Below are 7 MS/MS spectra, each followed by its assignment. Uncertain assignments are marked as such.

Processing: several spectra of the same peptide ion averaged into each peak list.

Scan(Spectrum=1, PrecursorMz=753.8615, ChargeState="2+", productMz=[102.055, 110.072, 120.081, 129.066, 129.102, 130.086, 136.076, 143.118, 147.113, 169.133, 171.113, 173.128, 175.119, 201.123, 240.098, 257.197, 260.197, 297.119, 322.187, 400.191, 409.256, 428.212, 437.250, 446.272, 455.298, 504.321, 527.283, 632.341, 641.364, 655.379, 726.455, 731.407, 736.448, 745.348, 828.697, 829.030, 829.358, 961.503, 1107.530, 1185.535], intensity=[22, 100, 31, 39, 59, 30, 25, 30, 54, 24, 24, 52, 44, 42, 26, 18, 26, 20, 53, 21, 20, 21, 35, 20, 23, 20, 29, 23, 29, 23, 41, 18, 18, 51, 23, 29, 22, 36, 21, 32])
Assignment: RNEPEWMLEFR, 0.90
Calculated monoisotopic mass: 1505.7085 Da
Explained peaks: 322.187 is y2+, 745.348 is prec-NH3++, 175.119 is y1+, 1185.535 is b9+, 120.081 is F immonium, 102.055 is E immonium, 400.191 is b3+, 1107.530 is y8+

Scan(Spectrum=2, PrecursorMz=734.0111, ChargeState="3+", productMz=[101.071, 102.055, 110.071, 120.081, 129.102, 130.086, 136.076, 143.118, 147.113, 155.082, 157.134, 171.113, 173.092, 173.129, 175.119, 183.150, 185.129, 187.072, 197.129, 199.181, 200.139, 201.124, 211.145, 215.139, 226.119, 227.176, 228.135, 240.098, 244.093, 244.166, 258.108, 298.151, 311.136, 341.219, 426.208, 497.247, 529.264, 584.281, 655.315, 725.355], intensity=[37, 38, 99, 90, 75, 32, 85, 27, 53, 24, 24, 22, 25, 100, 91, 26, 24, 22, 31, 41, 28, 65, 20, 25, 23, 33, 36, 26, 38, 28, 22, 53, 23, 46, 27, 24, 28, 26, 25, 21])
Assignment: SIEQAMLDAGLSAEEASAGAHAA, 0.90
Calculated monoisotopic mass: 2199.0114 Da
Explained peaks: 173.129 is a2+, 110.071 is H immonium, 201.124 is b2+, 298.151 is y3+, 244.093 is DAG internal, 102.055 is E immonium, 101.071 is Q immonium, 529.264 is b5+, 426.208 is y5+, 584.281 is y7+, 655.315 is y8+, 497.247 is y6+

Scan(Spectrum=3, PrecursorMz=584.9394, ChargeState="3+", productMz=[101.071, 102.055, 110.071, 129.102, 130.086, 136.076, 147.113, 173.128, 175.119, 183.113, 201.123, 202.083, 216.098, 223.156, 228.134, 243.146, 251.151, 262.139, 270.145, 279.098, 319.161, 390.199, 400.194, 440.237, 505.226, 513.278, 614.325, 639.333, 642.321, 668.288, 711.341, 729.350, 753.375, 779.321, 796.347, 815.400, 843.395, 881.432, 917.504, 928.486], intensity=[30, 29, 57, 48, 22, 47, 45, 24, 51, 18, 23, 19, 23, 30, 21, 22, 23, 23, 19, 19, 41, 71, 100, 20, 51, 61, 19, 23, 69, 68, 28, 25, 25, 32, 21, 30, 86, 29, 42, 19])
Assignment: RQDIESN[Deamidated]LQYDAGDK, 0.98
Calculated monoisotopic mass: 1751.7962 Da
Explained peaks: 400.194 is b3+, 390.199 is y4+, 642.321 is b5+, 668.288 is y6+, 513.278 is b4+, 505.226 is y5+, 129.102 is y1-H2O+, 136.076 is Y immonium, 147.113 is y1+, 319.161 is y3+, 779.321 is y7-NH3+, 101.071 is Q immonium, 102.055 is E immonium, 711.341 is b6-H2O+, 729.350 is b6+, 262.139 is y2+, 130.086 is y1-NH3+, 796.347 is y7+, 614.325 is a5+, 279.098 is YD internal

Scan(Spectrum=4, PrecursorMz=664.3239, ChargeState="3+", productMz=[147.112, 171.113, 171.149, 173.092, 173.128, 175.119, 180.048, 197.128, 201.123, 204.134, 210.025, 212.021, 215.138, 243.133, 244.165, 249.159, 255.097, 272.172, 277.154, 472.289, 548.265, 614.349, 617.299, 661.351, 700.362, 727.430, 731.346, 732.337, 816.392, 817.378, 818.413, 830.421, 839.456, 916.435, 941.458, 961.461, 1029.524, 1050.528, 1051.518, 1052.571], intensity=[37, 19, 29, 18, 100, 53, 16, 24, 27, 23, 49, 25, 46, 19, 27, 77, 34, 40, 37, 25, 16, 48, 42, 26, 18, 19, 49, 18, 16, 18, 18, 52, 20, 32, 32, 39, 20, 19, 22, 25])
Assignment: RSMLEN[Deamidated]VMLTDSVETHK, 0.90
Calculated monoisotopic mass: 1989.9500 Da
Explained peaks: 617.299 is b5+, 147.112 is y1+, 916.435 is y8+, 1029.524 is y9+, 700.362 is y6+, 732.337 is b6+

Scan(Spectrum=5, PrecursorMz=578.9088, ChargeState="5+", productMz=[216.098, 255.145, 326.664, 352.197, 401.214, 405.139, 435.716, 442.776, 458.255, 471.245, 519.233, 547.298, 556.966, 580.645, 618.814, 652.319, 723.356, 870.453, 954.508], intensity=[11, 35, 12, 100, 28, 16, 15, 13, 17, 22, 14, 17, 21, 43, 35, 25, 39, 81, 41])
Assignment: RFKDEGPILFIHTGGAPALFAYHPHV, 0.90
Calculated monoisotopic mass: 2889.5079 Da
Explained peaks: 352.197 is y3+, 580.645 is b16+++, 954.508 is b18++, 723.356 is y6+, 255.145 is y2+, 652.319 is y5+, 471.245 is y4-H2O+, 556.966 is b15+++, 547.298 is b4+, 435.716 is y7++, 519.233 is FAYH internal, 326.664 is y5++, 216.098 is TGG internal

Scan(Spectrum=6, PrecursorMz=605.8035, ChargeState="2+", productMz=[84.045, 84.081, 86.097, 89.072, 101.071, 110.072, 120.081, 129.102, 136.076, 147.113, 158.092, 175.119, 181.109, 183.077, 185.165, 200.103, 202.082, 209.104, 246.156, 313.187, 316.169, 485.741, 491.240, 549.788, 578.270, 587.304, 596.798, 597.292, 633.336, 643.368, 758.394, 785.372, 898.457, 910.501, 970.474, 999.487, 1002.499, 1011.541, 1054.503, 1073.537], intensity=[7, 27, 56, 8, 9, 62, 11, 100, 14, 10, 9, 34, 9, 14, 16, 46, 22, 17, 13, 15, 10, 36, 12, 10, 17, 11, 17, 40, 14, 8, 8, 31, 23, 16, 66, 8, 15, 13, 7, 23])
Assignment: RFTIDC[Carbamidomethyl]SGVR, 0.90
Calculated monoisotopic mass: 1209.5924 Da
Explained peaks: 86.097 is L/I immonium, 597.292 is prec-NH3++, 175.119 is y1+, 596.798 is prec-H2O++, 578.270 is y5+, 633.336 is b5+, 120.081 is F immonium, 158.092 is y1-NH3+, 1054.503 is y9+

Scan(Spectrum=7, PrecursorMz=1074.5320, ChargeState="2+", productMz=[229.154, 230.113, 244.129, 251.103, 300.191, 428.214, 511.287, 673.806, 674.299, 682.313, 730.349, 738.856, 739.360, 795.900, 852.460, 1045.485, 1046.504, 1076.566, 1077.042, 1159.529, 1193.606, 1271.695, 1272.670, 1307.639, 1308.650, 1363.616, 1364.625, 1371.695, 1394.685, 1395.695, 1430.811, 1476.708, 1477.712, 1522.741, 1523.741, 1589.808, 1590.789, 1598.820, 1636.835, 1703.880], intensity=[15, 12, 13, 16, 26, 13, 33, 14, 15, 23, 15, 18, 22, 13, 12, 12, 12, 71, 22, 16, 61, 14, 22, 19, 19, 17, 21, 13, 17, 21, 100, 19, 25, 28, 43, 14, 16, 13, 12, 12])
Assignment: RSDDLNSGSLNFGLLLGASN[Deamidated]P, 0.45; RSDDLNSGSLN[Deamidated]FGLLLGASNP, 0.30; RSDDLN[Deamidated]SGSLNFGLLLGASNP, 0.15
The doubt is over which residue is modified.
Explained peaks, assuming the first: 1477.712 is b14+ isotope, 682.313 is b13++, 739.360 is b14++ isotope, 1364.625 is b13+ isotope, 1476.708 is b14+, 738.856 is b14++, 1363.616 is b13+, 1159.529 is b11+, 674.299 is b13-NH3++ isotope, 730.349 is b14-NH3++, 673.806 is b13-NH3++, 1045.485 is b10+, 1046.504 is b10+ isotope

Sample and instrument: Sample: Escherichia coli. The fragments were produced by HCD.